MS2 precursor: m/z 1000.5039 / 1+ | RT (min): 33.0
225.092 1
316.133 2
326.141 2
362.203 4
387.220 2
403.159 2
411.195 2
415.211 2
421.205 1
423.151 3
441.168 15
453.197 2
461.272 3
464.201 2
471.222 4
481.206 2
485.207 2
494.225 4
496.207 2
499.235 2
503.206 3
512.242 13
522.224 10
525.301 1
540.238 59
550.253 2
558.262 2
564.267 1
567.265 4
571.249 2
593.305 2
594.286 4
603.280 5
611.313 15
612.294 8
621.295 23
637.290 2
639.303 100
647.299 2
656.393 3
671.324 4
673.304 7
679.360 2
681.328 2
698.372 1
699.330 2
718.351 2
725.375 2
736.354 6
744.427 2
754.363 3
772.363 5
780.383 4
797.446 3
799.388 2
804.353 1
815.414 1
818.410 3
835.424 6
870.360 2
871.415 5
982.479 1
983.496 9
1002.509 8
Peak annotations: 362.203 is y3 +PVF; 461.272 is y4 +V; 225.092 is b2 +SH; 326.141 is b3 +T; 441.168 is b4 +D; 540.238 is b5 +V; 639.303 is b6 +V; 736.354 is b7 +P; 835.424 is b8 +V; 423.151 is b4-H2O; 522.224 is b5-H2O; 621.295 is b6-H2O; 718.351 is b7-H2O; 512.242 is a5; 611.313 is a6; 982.479 is prec-H2O; 415.211 is int. TDVV; 453.197 is int. HTDV
Top candidate: SHTDVVPVF
P(correct): 0.99
Modifications: none | Explained intensity: 67% | Cleavages seen: 7 of 8 | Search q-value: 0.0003 | Measured neutral mass: 999.497 Da

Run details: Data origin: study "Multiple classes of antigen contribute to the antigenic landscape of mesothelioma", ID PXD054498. Species: Homo sapiens. Sample details: material: pleural effusion cells; clinical group: epithelioid malignant pleural mesothelioma; extract: HLA class I peptides (W6/32 immunoprecipitation). The experiment did not involve protease digestion of the sample. MS used: Bruker Daltonics timsTOF series.